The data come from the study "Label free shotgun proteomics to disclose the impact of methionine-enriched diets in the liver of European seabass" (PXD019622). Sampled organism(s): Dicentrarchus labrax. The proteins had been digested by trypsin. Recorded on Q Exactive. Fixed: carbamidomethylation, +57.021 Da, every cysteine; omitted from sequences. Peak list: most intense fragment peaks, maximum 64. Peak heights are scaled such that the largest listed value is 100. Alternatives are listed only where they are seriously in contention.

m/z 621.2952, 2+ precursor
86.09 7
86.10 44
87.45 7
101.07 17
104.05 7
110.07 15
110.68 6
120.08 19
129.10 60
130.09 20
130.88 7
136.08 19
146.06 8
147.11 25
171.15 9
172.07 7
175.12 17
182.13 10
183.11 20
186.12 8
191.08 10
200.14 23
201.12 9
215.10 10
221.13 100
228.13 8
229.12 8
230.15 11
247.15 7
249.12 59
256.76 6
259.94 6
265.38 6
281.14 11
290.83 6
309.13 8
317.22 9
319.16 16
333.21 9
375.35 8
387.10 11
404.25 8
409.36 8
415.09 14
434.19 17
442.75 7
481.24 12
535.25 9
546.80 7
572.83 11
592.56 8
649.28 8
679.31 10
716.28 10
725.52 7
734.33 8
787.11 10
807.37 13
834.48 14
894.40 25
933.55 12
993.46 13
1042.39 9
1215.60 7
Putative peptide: TFVSGACDASVK
Estimated confidence: almost certain
Molecular formula: C52H84N14O19S; Share of listed intensity explained: 39%; Backbone bonds with an ion: 7 of 11; Neutral mass: 1240.576 Da; Residues the ladder does not order: T1-F2, G5-A6, C7-D8, S10-V11
Assigned peaks: 221.13 = a2, 129.10 = y1-H2O, 249.12 = b2, 894.40 = y9, 147.11 = y1, 130.09 = y1-NH3, 120.08 = imm. F, 807.37 = y8, 993.46 = y10, 679.31 = y6, 333.21 = y3, 404.25 = y4
Likely interfering peptide: GGGHVAQIYAIR [z=2] - 172.07 = b3, 175.12 = y1, 309.13 = b4, 834.48 = y7, 933.55 = y8